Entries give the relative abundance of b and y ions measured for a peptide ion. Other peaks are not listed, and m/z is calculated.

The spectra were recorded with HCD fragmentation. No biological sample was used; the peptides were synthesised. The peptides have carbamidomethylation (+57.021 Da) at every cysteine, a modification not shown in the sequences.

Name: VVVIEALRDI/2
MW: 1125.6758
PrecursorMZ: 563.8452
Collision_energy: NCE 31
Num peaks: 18
132.10 2 y1
199.14 93 b2
247.13 3 y2
298.21 40 b3
403.23 8 y3
411.30 3 b4
415.24 3 y7 2+
464.78 2 y8 2+
498.30 2 b9 2+
516.31 13 y4
540.34 1 b5
587.35 33 y5
716.39 89 y6
829.48 78 y7
880.56 4 b8
928.55 100 y8
995.59 3 b9
1027.61 6 y9

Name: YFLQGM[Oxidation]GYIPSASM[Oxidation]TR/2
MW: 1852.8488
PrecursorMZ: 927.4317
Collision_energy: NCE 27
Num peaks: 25
175.12 2 y1
276.17 2 y2
311.14 26 b2
423.20 1 y3
424.22 8 b3
510.23 6 y4
552.28 4 b4
581.27 3 y5
609.30 2 b5
668.30 3 y6
715.82 4 y13 2+
756.34 3 b6
765.36 100 y7
772.37 6 y14 2+
813.36 2 b7
878.44 17 y8
976.42 5 b8
1041.50 4 y9
1089.51 7 b9
1098.52 14 y10
1245.56 4 y11
1302.58 15 y12
1430.64 4 y13
1431.66 3 b13
1543.72 1 y14

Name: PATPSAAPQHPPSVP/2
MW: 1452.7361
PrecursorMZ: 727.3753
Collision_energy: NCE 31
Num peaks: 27
116.07 20 y1
169.10 84 b2
215.14 2 y2
270.14 91 b3
399.22 5 y4
454.23 4 b5
479.74 3 b10 2+
496.28 100 y5
525.27 5 b6
528.27 3 b11 2+
576.79 10 b12 2+
592.81 17 y12 2+
596.30 9 b7
620.31 5 b13 2+
633.34 12 y6
643.33 8 y13 2+
669.84 11 b14 2+
821.42 2 b9
858.45 37 y8
929.48 16 y9
958.47 18 b10
1000.52 8 y10
1087.55 11 y11
1184.61 72 y12
1285.65 8 y13
1338.68 2 b14
1356.69 4 y14

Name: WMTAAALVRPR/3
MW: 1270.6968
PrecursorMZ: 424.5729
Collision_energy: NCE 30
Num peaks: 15
175.12 13 y1
272.17 5 y2
318.13 2 b2
320.72 1 y5 2+
356.23 4 y6 2+
391.75 11 y7 2+
427.27 31 y8 2+
428.27 4 y3
477.80 100 y9 2+
527.34 3 y4
543.32 91 y10 2+
640.43 3 y5
711.46 4 y6
782.50 4 y7
853.54 3 y8

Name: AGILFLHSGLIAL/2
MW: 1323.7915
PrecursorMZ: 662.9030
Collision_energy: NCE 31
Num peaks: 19
132.10 40 y1
203.14 81 y2
242.15 26 b3
316.22 3 y3
355.23 7 b4
448.75 5 b9 2+
502.30 5 b5
505.30 6 b10 2+
615.39 4 b6
710.42 5 y7
752.45 11 b7
823.50 6 y8
839.48 15 b8
896.50 26 b9
970.57 10 y9
1009.58 100 b10
1083.66 7 y10
1122.67 37 b11
1193.70 10 b12

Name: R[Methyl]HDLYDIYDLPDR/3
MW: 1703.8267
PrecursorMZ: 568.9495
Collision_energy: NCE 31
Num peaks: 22
175.12 15 y1
212.11 8 b3 2+
250.65 2 y4 2+
268.65 7 b4 2+
290.15 1 y2
308.18 2 b2
350.18 2 b5 2+
387.20 40 y3
407.70 81 b6 2+
423.21 17 b3
464.24 7 b7 2+
500.28 52 y4
536.29 25 b4
603.28 6 b9 2+
615.31 55 y5
699.36 11 b5
778.37 64 y6
814.38 100 b6
891.46 10 y7
927.47 29 b7
1006.48 10 y8
1205.56 7 b9

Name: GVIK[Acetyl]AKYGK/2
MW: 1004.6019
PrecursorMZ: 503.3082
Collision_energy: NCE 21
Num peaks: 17
147.11 5 y1
157.10 12 b2
204.13 12 y2
270.18 12 b3
367.20 18 y3
368.72 12 y6 2+
425.26 100 y7 2+
440.29 16 b4
474.80 5 y8 2+
495.29 12 y4
511.32 14 b5
566.33 37 y5
639.42 5 b6
736.44 43 y6
802.48 9 b7
849.52 31 y7
859.50 8 b8

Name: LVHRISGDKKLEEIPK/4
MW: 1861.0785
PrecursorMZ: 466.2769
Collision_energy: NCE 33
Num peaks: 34
147.11 39 y1
213.16 14 b2
244.17 100 y2
253.66 3 b4 2+
310.21 2 b5 2+
350.22 3 b3
353.72 1 b6 2+
357.25 6 y3
378.90 2 b10 3+
428.76 10 y7 2+
439.75 5 b8 2+
486.29 6 y4
492.81 27 y8 2+
502.62 8 b13 3+
503.79 3 b9 2+
504.96 4 y13 3+
506.32 3 b4
540.31 5 b14 3+
550.65 71 y14 3+
567.84 7 b10 2+
572.66 2 b15 3+
578.83 4 y10 2+
583.67 30 y15 3+
615.33 13 y5
622.35 3 y11 2+
624.38 4 b11 2+
678.89 3 y12 2+
688.90 4 b12 2+
728.42 22 y6
753.43 23 b13 2+
809.97 4 b14 2+
856.51 6 y7
878.48 3 b8
1006.58 2 b9

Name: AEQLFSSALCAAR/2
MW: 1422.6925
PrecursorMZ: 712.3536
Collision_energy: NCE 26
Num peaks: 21
175.12 5 y1
201.09 20 b2
246.16 6 y2
317.19 9 y3
329.15 81 b3
442.23 31 b4
477.22 21 y4
491.74 1 y9 2+
589.30 15 b5
590.31 23 y5
612.31 11 y11 2+
661.35 20 y6
676.33 5 b6
748.38 38 y7
763.36 1 b7
834.40 2 b8
835.41 100 y8
947.48 2 b9
982.48 98 y9
1095.56 34 y10
1223.62 6 y11

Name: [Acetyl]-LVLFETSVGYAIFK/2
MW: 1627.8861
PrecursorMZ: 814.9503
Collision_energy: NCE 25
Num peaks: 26
147.11 9 y1
255.17 86 b2
294.18 40 y2
368.25 100 b3
407.27 21 y3
478.30 22 y4
515.32 40 b4
631.33 4 y11 2+
641.37 22 y5
644.37 25 b5
687.87 7 y12 2+
698.39 65 y6
737.40 3 y13 2+
745.41 21 b6
797.46 33 y7
832.45 2 b7
884.49 34 y8
931.51 3 b8
985.54 40 y9
988.53 10 b9
1114.58 46 y10
1151.60 3 b10
1222.64 3 b11
1261.65 48 y11
1335.72 2 b12
1374.73 10 y12